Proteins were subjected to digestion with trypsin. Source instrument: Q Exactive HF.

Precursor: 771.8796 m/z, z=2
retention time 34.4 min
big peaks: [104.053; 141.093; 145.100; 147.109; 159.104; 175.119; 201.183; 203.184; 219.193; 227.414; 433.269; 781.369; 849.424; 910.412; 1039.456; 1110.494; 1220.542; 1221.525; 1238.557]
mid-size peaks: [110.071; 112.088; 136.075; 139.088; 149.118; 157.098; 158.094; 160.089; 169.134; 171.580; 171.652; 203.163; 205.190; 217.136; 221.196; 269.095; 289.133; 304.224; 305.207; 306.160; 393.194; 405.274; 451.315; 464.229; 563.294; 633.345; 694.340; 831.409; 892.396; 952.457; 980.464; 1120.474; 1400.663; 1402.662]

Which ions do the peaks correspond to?
175.119 -> y1; 306.160 -> y2; 393.194 -> y3; 464.229 -> y4; 563.294 -> y5; 694.340 -> y6; 781.369 -> y7; 910.412 -> y8; 1039.456 -> y9; 1110.494 -> y10; 433.269 -> b1; 633.345 -> b3; 849.424 -> b5; 980.464 -> b6; 158.094 -> y1-17; 289.133 -> y2-17; 892.396 -> y8-18; 831.409 -> b5-18; 405.274 -> a1; 104.053 -> imm M; 112.088 -> imm R-17

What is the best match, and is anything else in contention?
[iTRAQ8plex]-QAEESMVASMR (very high)

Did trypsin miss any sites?
Missed sites: 0.

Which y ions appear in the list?
y1, y2, y3, y4, y5, y6, y7, y8, y9 and y10.

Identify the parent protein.
ADP-ribosylation factor GTPase-activating protein 2 (A0A8C2S3D6), residues 277 to 287 (not unique: other genes encoding it, 5).

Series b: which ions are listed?
b1, b3, b5 and b6.